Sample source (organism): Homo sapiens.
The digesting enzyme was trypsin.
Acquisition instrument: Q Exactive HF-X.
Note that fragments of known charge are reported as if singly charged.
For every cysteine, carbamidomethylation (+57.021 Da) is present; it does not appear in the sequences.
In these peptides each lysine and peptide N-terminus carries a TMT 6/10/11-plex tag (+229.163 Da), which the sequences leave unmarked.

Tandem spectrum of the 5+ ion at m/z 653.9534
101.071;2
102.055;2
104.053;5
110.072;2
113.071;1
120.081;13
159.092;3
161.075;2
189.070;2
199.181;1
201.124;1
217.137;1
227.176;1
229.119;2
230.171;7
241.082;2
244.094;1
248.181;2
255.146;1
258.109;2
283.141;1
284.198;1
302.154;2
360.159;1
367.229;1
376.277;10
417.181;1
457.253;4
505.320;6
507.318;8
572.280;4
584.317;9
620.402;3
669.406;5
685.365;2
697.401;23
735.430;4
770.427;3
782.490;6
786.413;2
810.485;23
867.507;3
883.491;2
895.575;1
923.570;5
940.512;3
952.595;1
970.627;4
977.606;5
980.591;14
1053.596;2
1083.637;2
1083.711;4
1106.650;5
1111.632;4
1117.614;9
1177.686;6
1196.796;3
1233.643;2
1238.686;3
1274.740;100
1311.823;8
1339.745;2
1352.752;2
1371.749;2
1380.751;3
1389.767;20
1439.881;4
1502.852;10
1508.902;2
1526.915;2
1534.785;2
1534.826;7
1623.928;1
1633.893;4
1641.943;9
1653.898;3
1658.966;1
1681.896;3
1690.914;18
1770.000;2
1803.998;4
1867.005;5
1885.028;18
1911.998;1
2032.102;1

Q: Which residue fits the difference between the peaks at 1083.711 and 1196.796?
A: A residue mass of 113.084, that of leucine or isoleucine (L/I), matches the observed gap of 113.085.

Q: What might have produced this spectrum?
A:
1. KFVHLLDQSDQDFQEELDLMK: 99%

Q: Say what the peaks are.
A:
  376.28 y1
  507.32 y2
  620.40 y3
  735.43 y4
  970.63 b4
  1083.71 b5
  1196.80 b6
  1311.82 b7
  1439.88 b8
  1526.92 b9
  1641.94 b10
  1770.00 b11
  1885.03 b12
  2032.10 b13
  1508.90 b9-H2O
  1623.93 b10-H2O
  1867.01 b12-H2O
  360.16 internal-DLM
  101.07 imm(Q)
  102.06 imm(E)
  104.05 imm(M)
  110.07 imm(H)
  120.08 imm(F)
  230.17 whole tag

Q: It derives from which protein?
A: Ras GTPase-activating-like protein IQGAP1 (IQGAP1, P46940), residues 871 to 891.